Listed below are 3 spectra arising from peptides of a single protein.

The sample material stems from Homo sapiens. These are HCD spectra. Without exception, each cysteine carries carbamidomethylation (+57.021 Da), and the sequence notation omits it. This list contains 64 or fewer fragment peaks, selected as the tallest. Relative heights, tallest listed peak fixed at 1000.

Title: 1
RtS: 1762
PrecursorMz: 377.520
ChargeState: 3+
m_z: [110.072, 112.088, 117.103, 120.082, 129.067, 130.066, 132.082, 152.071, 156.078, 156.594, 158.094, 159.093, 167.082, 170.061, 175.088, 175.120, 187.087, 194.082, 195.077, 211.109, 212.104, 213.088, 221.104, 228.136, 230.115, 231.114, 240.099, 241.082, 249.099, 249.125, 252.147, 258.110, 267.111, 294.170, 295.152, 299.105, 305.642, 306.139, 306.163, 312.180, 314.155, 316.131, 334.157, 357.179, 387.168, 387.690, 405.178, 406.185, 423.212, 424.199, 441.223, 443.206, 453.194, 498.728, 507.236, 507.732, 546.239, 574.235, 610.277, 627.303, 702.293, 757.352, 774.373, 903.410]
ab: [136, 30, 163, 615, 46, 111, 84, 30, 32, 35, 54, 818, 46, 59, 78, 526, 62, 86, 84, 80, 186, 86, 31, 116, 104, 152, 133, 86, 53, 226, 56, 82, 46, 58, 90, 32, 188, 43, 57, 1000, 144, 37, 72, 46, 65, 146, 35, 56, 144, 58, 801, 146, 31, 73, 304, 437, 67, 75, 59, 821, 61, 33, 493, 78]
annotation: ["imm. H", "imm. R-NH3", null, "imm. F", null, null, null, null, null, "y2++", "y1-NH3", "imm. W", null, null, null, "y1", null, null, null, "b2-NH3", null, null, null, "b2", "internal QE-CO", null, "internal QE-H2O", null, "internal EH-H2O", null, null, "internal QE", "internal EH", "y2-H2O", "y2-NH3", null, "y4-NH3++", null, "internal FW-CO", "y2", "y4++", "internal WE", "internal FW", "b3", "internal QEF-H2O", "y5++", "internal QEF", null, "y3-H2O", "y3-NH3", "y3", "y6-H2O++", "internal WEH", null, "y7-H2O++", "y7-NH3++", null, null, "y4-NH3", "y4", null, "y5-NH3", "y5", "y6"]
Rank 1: VQEFWEHR
Match probability: 0.99

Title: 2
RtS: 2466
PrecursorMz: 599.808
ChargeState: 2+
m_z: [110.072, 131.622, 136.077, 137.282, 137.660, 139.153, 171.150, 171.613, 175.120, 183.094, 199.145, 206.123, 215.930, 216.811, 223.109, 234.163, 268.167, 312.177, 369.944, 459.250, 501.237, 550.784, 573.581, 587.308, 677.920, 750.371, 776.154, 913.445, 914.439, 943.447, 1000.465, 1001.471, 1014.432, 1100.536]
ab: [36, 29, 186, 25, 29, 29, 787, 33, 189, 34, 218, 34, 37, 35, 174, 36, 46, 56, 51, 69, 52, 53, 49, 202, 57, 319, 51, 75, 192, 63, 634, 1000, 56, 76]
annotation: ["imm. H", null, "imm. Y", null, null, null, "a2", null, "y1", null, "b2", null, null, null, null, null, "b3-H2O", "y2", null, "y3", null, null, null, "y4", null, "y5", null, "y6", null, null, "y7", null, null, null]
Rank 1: VVSYYQFHR
Match probability: 0.99

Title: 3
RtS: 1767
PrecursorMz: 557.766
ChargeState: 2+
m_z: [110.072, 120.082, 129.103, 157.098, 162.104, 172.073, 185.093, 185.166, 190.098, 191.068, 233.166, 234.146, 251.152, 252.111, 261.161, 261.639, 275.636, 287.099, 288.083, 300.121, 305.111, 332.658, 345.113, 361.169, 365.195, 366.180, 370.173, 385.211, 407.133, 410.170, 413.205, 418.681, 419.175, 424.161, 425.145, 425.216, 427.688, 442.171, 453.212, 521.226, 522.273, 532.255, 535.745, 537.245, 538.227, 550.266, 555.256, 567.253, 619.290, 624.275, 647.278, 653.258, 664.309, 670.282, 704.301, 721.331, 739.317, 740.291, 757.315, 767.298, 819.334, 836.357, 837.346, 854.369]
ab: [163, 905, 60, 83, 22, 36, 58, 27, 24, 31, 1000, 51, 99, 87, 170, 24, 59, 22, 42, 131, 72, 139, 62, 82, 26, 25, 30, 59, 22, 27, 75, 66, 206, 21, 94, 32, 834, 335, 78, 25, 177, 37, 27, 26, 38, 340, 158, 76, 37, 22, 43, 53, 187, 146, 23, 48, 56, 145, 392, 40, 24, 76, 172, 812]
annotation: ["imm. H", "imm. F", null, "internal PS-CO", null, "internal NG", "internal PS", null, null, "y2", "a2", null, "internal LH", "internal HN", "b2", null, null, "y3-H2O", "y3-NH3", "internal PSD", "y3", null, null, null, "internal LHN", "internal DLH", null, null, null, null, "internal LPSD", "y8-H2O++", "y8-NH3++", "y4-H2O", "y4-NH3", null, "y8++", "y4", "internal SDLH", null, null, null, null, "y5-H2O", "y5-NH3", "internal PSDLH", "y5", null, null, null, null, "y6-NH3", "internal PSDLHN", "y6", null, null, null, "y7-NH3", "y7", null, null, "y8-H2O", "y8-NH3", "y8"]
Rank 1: FLPSDLHNGD
Match probability: 0.99

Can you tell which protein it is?
Sulfotransferase 4A1 (SULT4A1, Q9BR01).

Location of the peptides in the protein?
FLPSDLHNGD (116-125), VVSYYQFHR (139-147), VQEFWEHR (179-186).

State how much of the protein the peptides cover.
Residues covered: 27; residues in the protein: 284; coverage: 10%.